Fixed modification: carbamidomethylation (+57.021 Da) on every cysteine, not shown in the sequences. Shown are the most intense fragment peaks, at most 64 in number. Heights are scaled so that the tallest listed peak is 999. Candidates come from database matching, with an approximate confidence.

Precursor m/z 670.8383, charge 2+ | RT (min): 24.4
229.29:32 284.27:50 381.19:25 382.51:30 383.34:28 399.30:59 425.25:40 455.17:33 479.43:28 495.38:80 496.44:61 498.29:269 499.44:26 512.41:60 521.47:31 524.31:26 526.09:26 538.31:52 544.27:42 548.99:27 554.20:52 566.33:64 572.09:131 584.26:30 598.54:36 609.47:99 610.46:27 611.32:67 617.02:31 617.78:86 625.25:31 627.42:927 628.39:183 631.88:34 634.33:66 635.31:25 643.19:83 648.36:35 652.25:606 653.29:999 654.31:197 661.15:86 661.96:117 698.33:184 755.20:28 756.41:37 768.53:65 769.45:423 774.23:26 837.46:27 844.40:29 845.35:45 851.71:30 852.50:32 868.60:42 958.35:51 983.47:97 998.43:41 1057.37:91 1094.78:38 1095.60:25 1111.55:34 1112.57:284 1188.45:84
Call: VEEDVASDLVMK[Label:13C(6)]
Certainty: very strong, 99%
Close rivals: none
Precursor mass error: -1.2 ppm
Bonds covered: 9 of 11
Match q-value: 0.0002
Protein: UDP-glucose:glycoprotein glucosyltransferase 1 (Uggt1, Q6P5E4)
Protein positions: 938-949
Peak labels:
229.29 32 unknown
284.27 50 y2
381.19 25 unknown
382.51 30 unknown
383.34 28 unknown
399.30 59 unknown
425.25 40 unknown
455.17 33 b4-H2O
479.43 28 unknown
495.38 80 unknown
496.44 61 unknown
498.29 269 unknown
499.44 26 unknown
512.41 60 unknown
521.47 31 unknown
524.31 26 unknown
526.09 26 unknown
538.31 52 unknown
544.27 42 a5
548.99 27 unknown
554.20 52 b5-H2O
566.33 64 unknown
572.09 131 b5
584.26 30 unknown
598.54 36 unknown
609.47 99 unknown
610.46 27 unknown
611.32 67 y5
617.02 31 unknown
617.78 86 unknown
625.25 31 b6-H2O
627.42 927 unknown
628.39 183 unknown
631.88 34 unknown
634.33 66 unknown
635.31 25 unknown
643.19 83 b6
648.36 35 unknown
652.25 606 unknown
653.29 999 unknown
654.31 197 unknown
661.15 86 unknown
661.96 117 precursor-H2O 2+
698.33 184 y6
755.20 28 unknown
756.41 37 unknown
768.53 65 unknown
769.45 423 y7
774.23 26 unknown
837.46 27 unknown
844.40 29 unknown
845.35 45 b8
851.71 30 unknown
852.50 32 unknown
868.60 42 unknown
958.35 51 b9
983.47 97 y9
998.43 41 unknown
1057.37 91 b10
1094.78 38 unknown
1095.60 25 unknown
1111.55 34 unknown
1112.57 284 y10
1188.45 84 b11

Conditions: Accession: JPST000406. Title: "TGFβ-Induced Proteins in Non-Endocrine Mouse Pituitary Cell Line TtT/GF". The sample originates from Mus musculus. Recorded for this sample: strain: TtT/GF; material: cultured cells; silac mix: vehicle (light) and TGFβ (heavy); fraction: fraction 1. The enzyme used for digestion was trypsin. The spectra were recorded on LTQ Orbitrap. Fragment tolerance: 0.5 m/z.